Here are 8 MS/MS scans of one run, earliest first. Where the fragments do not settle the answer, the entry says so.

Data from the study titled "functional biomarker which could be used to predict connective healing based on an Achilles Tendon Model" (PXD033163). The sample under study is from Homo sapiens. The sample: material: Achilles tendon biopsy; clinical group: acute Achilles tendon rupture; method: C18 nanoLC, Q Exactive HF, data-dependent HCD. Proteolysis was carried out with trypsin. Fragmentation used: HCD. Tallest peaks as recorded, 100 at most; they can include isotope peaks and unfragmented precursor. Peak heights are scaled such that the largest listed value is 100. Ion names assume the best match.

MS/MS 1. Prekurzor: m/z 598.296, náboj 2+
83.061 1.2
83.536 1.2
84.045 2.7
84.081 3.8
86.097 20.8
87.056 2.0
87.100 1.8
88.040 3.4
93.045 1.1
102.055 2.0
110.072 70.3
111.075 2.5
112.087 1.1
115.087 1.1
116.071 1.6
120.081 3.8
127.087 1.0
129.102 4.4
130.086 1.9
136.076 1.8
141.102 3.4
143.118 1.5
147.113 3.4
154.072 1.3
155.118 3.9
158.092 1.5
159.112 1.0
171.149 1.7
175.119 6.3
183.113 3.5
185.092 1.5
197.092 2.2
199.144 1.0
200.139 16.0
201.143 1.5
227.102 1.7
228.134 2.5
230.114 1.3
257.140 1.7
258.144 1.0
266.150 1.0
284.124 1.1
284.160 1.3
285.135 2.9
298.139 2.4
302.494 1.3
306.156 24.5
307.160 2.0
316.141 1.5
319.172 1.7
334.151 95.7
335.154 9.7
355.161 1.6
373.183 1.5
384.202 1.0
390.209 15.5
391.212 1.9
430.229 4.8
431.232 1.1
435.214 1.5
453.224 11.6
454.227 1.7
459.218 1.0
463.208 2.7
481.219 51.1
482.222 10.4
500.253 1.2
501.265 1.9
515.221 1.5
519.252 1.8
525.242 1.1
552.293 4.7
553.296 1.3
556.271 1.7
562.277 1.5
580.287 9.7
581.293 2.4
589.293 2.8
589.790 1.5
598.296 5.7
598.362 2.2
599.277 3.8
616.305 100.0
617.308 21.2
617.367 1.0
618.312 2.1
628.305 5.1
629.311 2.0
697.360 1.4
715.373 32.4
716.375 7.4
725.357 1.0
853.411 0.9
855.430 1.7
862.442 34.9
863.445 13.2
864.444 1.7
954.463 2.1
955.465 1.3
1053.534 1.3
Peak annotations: 175.12 y1 +R, 319.17 y3 +GS, 390.21 y4 +A, 519.25 y5 +E, 616.31 y6 +P, 715.37 y7 +V, 862.44 y8 +F, 500.25 y9(2+) +H, 197.09 b2 +VN[Ammonia-loss], 334.15 b3 +H, 481.22 b4 +F, 580.29 b5 +V, 158.09 y1-NH3, 373.18 y4-NH3, 697.36 y7-H2O, 316.14 b3-H2O, 463.21 b4-H2O, 562.28 b5-H2O, 306.16 a3, 453.22 a4, 552.29 a5, 589.29 p-H2O(2+), 598.30 p(2+), 227.10 internal PE, 257.14 internal HF-CO, 285.14 internal HF, 298.14 internal PEA, 355.16 internal PEAG, 384.20 internal HFV, 84.05 E-H2O immonium, 102.06 E immonium, 110.07 H immonium, 112.09 R-NH3 immonium, 120.08 F immonium, 111.08 H immonium iso1, 307.16 a3 iso1, 335.15 b3 iso1, 391.21 y4 iso1, 454.23 a4 iso1, 482.22 b4 iso1, 553.30 a5 iso1, 581.29 b5 iso1, 589.79 p-H2O(2+) iso1, 617.31 y6 iso1, 618.31 y6 iso2, 716.38 y7 iso1, 863.45 y8 iso1, 864.44 y8 iso2
Proposed sequence: VN[Ammonia-loss]HFVPEAGSR
Confidence in the match: 75%
Runners-up: something unlisted (25%)

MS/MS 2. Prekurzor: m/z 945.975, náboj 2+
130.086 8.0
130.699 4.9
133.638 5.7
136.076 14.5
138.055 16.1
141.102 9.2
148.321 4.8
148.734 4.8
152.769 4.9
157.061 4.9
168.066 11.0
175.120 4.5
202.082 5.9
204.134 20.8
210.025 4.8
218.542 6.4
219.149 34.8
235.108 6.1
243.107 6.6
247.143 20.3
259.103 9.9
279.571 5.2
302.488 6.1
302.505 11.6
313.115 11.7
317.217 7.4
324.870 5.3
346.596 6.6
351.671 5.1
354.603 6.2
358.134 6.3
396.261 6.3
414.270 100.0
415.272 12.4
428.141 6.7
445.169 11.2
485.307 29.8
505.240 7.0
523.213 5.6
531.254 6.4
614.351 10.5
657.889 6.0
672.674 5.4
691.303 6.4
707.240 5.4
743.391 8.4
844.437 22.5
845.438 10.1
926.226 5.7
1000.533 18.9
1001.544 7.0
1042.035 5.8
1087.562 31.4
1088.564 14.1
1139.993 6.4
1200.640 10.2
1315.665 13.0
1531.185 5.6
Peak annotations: no assignments
Proposed sequence: unassigned

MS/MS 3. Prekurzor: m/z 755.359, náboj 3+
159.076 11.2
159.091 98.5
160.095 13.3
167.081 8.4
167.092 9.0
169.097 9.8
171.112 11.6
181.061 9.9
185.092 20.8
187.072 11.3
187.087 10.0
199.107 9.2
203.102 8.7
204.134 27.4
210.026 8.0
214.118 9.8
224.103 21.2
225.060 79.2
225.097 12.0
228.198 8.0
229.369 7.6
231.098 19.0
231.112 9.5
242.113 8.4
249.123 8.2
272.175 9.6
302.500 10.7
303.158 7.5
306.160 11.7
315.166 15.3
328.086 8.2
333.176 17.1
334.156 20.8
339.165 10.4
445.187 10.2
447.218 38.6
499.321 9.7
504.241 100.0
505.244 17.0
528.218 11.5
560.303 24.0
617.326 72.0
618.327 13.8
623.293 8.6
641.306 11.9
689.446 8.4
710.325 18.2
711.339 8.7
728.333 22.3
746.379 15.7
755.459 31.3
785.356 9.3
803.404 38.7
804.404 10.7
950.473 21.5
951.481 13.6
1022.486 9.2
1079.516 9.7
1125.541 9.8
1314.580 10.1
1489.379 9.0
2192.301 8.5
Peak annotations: 204.13 y1 +K[Carbamidomethyl], 333.18 y2 +E, 167.09 y2(2+), 447.22 y3 +N, 504.24 y4 +G, 617.33 y5 +L, 803.40 y6 +W, 950.47 y7 +F, 1079.52 y8 +E, 187.07 b2 +EG, 528.22 b5 +FGH, 641.31 b6 +L, 728.33 b7 +S, 1314.58 b13, 315.17 y2-H2O, 711.34 y12-H2O(2+), 623.29 b6-H2O, 710.33 b7-H2O, 159.08 a2, 167.08 internal SP-H2O, 171.11 internal LG, 185.09 internal SP, 199.11 internal PT, 203.10 internal TT, 231.10 internal TE, 306.16 internal FW-CO, 334.16 internal FW, 159.09 W immonium, 160.10 W immonium iso1, 505.24 y4 iso1, 618.33 y5 iso1, 804.40 y6 iso1, 951.48 y7 iso1
Proposed sequence: EGFGHLSPTGTTEFWLGNEK[Carbamidomethyl]
Confidence in the match: 65%
Runners-up: EGFGHLSPTGTTEFWLGNE[Carbamidomethyl]K (5%); something unlisted (30%)

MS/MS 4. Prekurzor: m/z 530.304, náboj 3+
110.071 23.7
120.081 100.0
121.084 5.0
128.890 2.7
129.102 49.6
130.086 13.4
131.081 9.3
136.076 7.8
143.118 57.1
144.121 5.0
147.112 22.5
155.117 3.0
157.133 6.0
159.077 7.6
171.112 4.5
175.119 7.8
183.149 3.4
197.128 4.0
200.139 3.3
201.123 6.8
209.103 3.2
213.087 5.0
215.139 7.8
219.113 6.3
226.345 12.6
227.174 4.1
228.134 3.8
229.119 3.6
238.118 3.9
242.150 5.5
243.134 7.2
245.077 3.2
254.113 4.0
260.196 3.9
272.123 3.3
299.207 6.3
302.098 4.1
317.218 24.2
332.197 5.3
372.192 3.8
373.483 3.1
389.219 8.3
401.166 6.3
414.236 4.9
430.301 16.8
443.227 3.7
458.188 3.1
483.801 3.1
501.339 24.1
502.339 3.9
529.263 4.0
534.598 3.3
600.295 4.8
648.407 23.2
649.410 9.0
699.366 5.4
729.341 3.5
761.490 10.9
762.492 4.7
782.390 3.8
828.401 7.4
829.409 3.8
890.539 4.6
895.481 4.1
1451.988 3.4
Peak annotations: 147.11 y1 +K, 260.20 y2 +I, 317.22 y3 +G, 430.30 y4 +I, 501.34 y5 +A, 648.41 y6 +F, 761.49 y7 +L, 890.54 y8 +E, 171.11 b1 +[Carbamidomethyl]-L, 299.21 b2 +K, 414.24 b3 +D, 600.30 b5 +EG, 699.37 b6 +V, 828.40 b7 +E, 129.10 y1-H2O, 130.09 y1-NH3, 143.12 a1, 201.12 internal VE-CO, 215.14 internal EL-CO, 219.11 internal FA, 229.12 internal VE, 242.15 internal AIG, 243.13 internal EL, 245.08 internal DE, 302.10 internal DEG, 332.20 internal LFA, 389.22 internal FAIG, 401.17 internal DEGV, 120.08 F immonium, 121.08 F immonium iso1, 144.12 a1 iso1, 502.34 y5 iso1, 649.41 y6 iso1, 762.49 y7 iso1, 829.41 b7 iso1
Proposed sequence: [Carbamidomethyl]-LKDEGVELFAIGIK
Confidence in the match: 85%
Runners-up: something unlisted (15%)
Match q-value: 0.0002
Source protein: Collagen alpha-1(XII) chain (COL12A1, Q99715)

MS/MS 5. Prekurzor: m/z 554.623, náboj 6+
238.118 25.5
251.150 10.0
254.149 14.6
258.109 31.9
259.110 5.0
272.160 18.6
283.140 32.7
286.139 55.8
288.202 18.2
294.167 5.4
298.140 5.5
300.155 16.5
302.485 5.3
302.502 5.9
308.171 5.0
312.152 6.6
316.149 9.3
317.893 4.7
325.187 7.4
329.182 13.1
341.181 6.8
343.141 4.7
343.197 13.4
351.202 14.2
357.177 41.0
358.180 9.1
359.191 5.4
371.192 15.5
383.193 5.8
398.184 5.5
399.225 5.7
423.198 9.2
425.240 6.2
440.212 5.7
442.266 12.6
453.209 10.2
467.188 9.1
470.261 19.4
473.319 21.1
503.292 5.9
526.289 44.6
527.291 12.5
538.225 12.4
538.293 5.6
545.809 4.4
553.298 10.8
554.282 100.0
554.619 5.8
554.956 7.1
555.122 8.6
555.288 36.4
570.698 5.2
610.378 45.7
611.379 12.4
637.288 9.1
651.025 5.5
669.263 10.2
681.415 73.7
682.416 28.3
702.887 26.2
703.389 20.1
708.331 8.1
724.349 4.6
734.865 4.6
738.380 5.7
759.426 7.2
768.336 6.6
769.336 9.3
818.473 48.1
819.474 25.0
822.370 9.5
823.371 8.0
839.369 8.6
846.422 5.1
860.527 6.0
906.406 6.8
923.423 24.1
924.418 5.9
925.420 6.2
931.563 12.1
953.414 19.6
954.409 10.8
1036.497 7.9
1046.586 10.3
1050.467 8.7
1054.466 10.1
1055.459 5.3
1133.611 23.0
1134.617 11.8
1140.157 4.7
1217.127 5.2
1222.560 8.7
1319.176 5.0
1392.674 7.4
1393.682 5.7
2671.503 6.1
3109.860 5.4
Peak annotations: 288.20 y2 +LR, 473.32 y3 +K[Carbamidomethyl], 610.38 y4 +H, 681.42 y5 +A, 818.47 y6 +H, 931.56 y7 +L, 1046.59 y8 +D, 1133.61 y9 +S, 702.89 y12(2+) +SAL, 759.43 y13(2+) +L, 286.14 b3 +VAD, 357.18 b4 +A, 470.26 b5 +L, 1392.67 b14, 738.38 b8-H2O, 329.18 a4, 442.27 a5, 554.62 p(6+), 254.15 internal ALS-H2O, 258.11 internal ADA, 272.16 internal ALS, 283.14 internal PNA, 298.14 internal LSD-H2O, 300.16 internal DAL, 308.17 internal VAH, 316.15 internal LSD, 343.14 internal MPN, 343.20 internal ALSA, 359.19 internal SALS, 371.19 internal ADAL, 423.20 internal AHVD, 453.21 internal SDLH, 467.19 internal HVDD, 259.11 internal ADA iso1, 358.18 b4 iso1, 611.38 y4 iso1, 682.42 y5 iso1, 703.39 y12(2+) iso1, 819.47 y6 iso1, 1134.62 y9 iso1, 1393.68 b14 iso1
Proposed sequence: VADALTNAVAHVDDMPNALSALSDLHAHK[Carbamidomethyl]LR
Confidence in the match: 35%
Runners-up: something unlisted (65%)

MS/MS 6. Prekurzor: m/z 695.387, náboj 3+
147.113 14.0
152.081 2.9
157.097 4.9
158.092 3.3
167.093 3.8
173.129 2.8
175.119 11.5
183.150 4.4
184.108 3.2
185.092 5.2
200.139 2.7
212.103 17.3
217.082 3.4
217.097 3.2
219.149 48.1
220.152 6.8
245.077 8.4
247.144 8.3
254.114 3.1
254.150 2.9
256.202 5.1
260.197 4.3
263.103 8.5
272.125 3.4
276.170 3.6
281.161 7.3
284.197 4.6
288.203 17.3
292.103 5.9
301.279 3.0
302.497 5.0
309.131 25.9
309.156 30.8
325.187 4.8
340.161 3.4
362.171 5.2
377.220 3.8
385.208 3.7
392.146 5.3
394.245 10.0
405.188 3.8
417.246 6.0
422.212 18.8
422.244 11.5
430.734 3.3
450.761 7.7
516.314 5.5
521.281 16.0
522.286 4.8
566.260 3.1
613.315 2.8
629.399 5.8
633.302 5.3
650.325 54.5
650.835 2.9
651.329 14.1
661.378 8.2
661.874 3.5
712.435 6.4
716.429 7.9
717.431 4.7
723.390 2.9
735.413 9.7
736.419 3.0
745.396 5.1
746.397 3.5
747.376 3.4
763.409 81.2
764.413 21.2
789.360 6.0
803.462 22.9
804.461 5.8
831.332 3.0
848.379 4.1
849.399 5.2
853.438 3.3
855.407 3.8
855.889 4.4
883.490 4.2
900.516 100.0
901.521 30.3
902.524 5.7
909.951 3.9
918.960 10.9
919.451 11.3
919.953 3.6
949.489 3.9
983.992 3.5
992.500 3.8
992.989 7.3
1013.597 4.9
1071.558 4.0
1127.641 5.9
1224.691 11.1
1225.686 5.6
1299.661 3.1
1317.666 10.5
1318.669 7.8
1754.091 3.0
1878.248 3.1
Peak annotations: 175.12 y1 +R, 288.20 y2 +L, 417.25 y3 +E, 516.31 y4 +V, 629.40 y5 +L, 716.43 y6 +S, 803.46 y7 +S, 900.52 y8 +P, 450.76 y8(2+), 1013.60 y9 +L, 1127.64 y10 +N, 1224.69 y11 +P, 661.38 y12(2+) +P, 309.13 b2 +[Carbamidomethyl]-NH, 422.21 b3 +L, 521.28 b4 +V, 650.33 b5 +E, 763.41 b6 +I, 430.73 b7(2+) +P, 1071.56 b9 +PN, 158.09 y1-NH3, 883.49 y8-NH3, 292.10 b2-NH3, 405.19 b3-NH3, 633.30 b5-NH3, 745.40 b6-H2O, 735.41 a6, 157.10 internal PS-CO, 184.11 internal PN-CO, 185.09 internal PS, 212.10 internal PN, 254.11 internal PSS-H2O, 272.13 internal PSS, 309.16 internal PPN, 325.19 internal PNL, 385.21 internal LPSS, 613.32 internal PSSLVE, 522.29 b4 iso1, 651.33 b5 iso1, 661.87 y12(2+) iso1, 717.43 y6 iso1, 736.42 a6 iso1, 746.40 b6-H2O iso1, 764.41 b6 iso1, 804.46 y7 iso1, 901.52 y8 iso1, 902.52 y8 iso2, 1225.69 y11 iso1
Proposed sequence: [Carbamidomethyl]-NHLVEIPPNLPSSLVELR
Confidence in the match: 60%
Runners-up: NH[Carbamidomethyl]LVEIPPNLPSSLVELR (10%); something unlisted (30%)

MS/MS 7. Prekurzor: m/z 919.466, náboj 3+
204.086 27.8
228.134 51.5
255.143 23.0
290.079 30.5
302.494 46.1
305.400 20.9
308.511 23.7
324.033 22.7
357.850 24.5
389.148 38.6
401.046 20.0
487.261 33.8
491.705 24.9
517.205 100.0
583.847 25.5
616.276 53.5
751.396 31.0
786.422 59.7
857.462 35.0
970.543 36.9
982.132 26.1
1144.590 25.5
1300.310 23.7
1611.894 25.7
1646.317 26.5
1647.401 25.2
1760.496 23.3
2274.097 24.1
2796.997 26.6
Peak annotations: 487.26 y4, 786.42 y6 +WI, 857.46 y7 +A, 970.54 y8 +L, 228.13 b2 +[Carbamidomethyl]-LG, 517.21 b4 +C[Carbamidomethyl]E, 616.28 b5 +V, 255.14 y2-NH3, 290.08 internal C[Carbamidomethyl]E, 389.15 internal C[Carbamidomethyl]EV
Proposed sequence: [Carbamidomethyl]-LGC[Carbamidomethyl]EVLGVSVDSQFTHLAWINTPR
Confidence in the match: 40%
Runners-up: something unlisted (60%)

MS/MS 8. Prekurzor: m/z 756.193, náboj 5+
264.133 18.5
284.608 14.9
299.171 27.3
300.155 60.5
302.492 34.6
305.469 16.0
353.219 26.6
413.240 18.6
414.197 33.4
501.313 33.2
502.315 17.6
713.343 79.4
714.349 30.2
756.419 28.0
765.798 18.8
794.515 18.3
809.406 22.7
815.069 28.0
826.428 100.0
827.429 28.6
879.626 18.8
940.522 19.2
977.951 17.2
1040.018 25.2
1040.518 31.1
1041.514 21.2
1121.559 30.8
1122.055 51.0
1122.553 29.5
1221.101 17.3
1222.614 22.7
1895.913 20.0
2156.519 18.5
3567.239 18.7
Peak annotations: 501.31 y4, 1040.02 y17(2+), 1121.56 y18(2+) +Y, 1221.10 y20(2+) +AQ, 300.16 b2 +[Carbamidomethyl]-LE, 413.24 b3 +I, 713.34 b6 +GQD, 826.43 b7 +L, 809.41 b7-NH3, 299.17 internal IGQ, 414.20 internal IGQD, 502.32 y4 iso1, 714.35 b6 iso1, 827.43 b7 iso1, 1040.52 y17(2+) iso1, 1122.06 y18(2+) iso1, 1122.55 y18(2+) iso2
Proposed sequence: [Carbamidomethyl]-LEIGQDLIQVAVAQYADTVRPEFYFNTHPTKR
Confidence in the match: 40%
Runners-up: something unlisted (60%)